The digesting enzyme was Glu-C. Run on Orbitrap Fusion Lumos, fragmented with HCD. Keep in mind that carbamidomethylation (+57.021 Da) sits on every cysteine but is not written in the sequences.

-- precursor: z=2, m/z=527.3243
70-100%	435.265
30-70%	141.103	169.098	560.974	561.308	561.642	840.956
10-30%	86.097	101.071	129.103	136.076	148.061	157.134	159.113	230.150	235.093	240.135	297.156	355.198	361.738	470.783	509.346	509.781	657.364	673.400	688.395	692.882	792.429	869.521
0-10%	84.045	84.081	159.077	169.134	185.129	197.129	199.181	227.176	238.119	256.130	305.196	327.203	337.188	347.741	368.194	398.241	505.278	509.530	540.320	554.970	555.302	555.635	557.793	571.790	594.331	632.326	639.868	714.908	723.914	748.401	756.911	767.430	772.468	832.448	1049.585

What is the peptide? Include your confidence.
1. LAPVQRKIE, high, 99%

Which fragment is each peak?
immonium E-H2O: 84.05
immonium K-NH3: 84.08
immonium L/I: 86.10
immonium Q: 101.07
y1: 148.06
a2: 157.13
b2: 185.13
y7++: 435.27
y8++: 470.78
y5: 673.40
y6: 772.47
y7: 869.52

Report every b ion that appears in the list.
b2.

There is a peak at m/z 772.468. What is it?
What appears at m/z 772.468 is y6, namely the last 6 residues (VQRKIE), charge 1+.

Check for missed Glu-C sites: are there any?
Missed cleavages: none.